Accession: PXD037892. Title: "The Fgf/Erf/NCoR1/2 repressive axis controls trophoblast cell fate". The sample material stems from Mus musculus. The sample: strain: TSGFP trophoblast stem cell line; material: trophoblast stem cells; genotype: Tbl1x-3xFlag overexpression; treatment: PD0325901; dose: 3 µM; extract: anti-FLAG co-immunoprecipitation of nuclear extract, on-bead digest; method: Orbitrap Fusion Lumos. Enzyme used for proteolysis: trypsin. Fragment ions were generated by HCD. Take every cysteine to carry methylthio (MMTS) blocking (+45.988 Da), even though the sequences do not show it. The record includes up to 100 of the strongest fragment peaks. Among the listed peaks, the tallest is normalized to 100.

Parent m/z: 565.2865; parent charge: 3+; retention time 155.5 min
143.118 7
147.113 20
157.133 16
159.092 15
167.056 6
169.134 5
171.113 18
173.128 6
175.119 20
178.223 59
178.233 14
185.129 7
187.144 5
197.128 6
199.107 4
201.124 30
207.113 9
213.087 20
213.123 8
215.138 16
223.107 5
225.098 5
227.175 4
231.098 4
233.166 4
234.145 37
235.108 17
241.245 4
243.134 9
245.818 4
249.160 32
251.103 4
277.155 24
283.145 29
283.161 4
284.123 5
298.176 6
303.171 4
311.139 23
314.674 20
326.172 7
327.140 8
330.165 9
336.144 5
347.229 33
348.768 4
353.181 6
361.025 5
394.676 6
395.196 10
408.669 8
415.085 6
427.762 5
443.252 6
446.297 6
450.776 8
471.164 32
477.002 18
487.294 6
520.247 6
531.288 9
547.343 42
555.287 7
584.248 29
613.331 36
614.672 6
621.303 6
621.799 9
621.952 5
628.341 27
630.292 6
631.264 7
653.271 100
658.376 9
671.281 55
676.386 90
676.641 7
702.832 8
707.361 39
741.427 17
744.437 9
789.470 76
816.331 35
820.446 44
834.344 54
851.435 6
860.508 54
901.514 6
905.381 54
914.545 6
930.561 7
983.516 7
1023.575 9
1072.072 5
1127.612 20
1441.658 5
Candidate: HSMDLSYALETVLSK
Assignment confidence: almost certain
Mods: none
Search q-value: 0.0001
Protein match: Protein AAR2 homolog (Aar2, Q9D2V5)
Precursor neutral mass: 1692.838 Da
Matched peaks:
  147.11 y1
  234.15 y2
  347.23 y3
  446.30 y4
  547.34 y5
  676.39 y6
  789.47 y7
  860.51 y8
  1023.58 y9
  225.10 b2
  471.16 b4
  584.25 b5
  671.28 b6
  336.14 b6^2+
  834.34 b7
  905.38 b8
  215.14 y4-17^2+
  658.38 y6-18
  653.27 b6-18
  327.14 b6-18^2+
  816.33 b7-18
  408.67 b7-18^2+
  157.13 internal AL-28
  173.13 internal LS-28
  185.13 internal AL
  201.12 internal LS
  207.11 internal YA-28
  213.09 internal ET-18
  223.11 internal SY-28
  231.10 internal ET
  235.11 internal YA
  243.13 internal LE
  251.10 internal SY
  330.17 internal ETV
  443.25 internal LETV